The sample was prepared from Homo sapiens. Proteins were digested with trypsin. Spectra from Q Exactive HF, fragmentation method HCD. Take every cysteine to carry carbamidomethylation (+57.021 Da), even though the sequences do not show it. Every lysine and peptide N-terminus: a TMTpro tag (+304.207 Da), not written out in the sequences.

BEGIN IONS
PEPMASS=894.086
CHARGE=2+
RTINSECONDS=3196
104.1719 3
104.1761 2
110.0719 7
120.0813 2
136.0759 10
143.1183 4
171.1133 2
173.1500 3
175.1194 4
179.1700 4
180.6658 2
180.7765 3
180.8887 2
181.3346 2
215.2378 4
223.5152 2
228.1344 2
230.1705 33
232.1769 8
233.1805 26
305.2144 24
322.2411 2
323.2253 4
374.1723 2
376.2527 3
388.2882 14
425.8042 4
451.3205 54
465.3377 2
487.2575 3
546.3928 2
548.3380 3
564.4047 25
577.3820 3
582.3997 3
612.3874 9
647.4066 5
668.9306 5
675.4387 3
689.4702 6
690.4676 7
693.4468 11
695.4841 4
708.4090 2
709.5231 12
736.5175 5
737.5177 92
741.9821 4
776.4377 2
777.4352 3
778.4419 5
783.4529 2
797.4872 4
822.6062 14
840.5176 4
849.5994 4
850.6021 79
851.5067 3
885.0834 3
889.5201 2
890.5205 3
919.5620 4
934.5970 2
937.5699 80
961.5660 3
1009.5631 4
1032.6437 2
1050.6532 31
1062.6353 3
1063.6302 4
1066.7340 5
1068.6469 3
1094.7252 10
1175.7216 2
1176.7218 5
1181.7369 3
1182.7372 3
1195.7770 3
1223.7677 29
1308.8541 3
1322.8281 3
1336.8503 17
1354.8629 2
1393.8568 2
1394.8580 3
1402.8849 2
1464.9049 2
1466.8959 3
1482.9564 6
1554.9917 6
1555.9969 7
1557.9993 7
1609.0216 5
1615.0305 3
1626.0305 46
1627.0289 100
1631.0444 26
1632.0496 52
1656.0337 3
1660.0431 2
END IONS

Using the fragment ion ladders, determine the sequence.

The precursor m/z of 894.086 at charge 2+ translates to a neutral mass of 1786.157 Da.

y ions, from the C-terminus, starting at water plus a proton (19.018):
y1 451.3205: +432.3027 = K(+304.21)
y2 564.4047: +113.0842 = L/I
y3 693.4468: +129.0421 = E
y4 840.5176: +147.0708 = F
y5 937.5699: +97.0523 = P
y6 1050.6532: +113.0833 = L/I
Difference between MH+ and the last y ion: 736.51 = K(+304.21) with the terminal +304.21

We read the b series from the N-terminus, starting from a proton (1.007):
b1 737.5177: +736.5104 = K(+304.21) with the terminal +304.21
b2 850.6021: +113.0844 = L/I
b4 1094.7252: +244.1231 = a gap consistent with F + P, or L/I + M
b5 1223.7677: +129.0425 = E
b6 1336.8503: +113.0826 = L/I
Gap from the last b ion to MH+ - H2O: 432.30 = K(+304.21)

Peptide: KLPFEIK | calculated mass: 1786.154 Da. The mass differences alone cannot distinguish L from I.

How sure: secure, 99%
What each peak is:
y_1: 451.3205
y_2: 564.4047
y_3: 693.4468
y_4: 840.5176
y_5: 937.5699
y_6: 1050.6532
b_1: 737.5177
b_2: 850.6021
b_4: 1094.7252
b_5: 1223.7677
b_5 2+: 612.3874
b_6: 1336.8503
b_6 2+: 668.9306
y_2-H2O: 546.3928
y_3-H2O: 675.4387
y_5-H2O: 919.5620
y_6-H2O: 1032.6437
a_1: 709.5231
a_2: 822.6062
a_4: 1066.7340
a_5: 1195.7770
a_6: 1308.8541
prec-H2O 2+: 885.0834
int. PFE: 374.1723
int. LPFE: 487.2575
immonium F: 120.0813
tag ion: 305.2144